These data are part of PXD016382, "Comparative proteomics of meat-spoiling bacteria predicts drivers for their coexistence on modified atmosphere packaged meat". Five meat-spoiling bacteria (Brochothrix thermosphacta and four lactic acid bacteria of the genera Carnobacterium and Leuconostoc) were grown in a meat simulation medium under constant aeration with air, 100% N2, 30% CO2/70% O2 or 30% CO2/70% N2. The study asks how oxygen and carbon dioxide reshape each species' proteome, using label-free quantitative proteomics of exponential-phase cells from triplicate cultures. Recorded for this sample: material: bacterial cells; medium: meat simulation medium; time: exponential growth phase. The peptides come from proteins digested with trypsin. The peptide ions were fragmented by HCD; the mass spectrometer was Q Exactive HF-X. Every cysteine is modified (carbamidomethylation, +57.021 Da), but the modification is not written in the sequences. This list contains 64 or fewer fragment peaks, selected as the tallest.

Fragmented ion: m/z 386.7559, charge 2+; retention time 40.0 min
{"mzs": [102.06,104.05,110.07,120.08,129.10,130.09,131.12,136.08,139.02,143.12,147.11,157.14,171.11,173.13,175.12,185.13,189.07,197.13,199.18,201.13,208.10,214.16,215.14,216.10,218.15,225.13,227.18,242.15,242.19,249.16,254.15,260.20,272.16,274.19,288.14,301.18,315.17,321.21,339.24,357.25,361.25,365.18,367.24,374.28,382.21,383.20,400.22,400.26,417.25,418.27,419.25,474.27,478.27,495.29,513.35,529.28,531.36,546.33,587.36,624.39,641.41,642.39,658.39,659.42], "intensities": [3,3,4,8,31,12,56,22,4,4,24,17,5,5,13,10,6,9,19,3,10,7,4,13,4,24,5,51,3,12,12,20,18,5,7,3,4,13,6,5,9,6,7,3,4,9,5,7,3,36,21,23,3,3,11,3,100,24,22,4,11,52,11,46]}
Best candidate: LQIGTLK
Conf.: confident, 99%
Share of listed intensity explained: 56%; Backbone bonds with an ion: 6 of 6; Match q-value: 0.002; Residues the ladder does not order: none
Identified fragments:
- 129.10: y1-18
- 130.09: y1-17
- 143.12: int. IG-28
- 147.11: y1
- 171.11: int. IG
- 197.13: int. TL-18
- 201.13: y4-17(2+)
- 214.16: a2
- 215.14: int. TL
- 225.13: b2-17
- 242.15: b2
- 242.19: y2-18
- 254.15: int. IGT-18
- 260.20: y2
- 272.16: int. IGT
- 321.21: y6-18(2+)
- 361.25: y3
- 400.26: y4-18
- 418.27: y4
- 531.36: y5
- 641.41: y6-18
- 642.39: y6-17
- 659.42: y6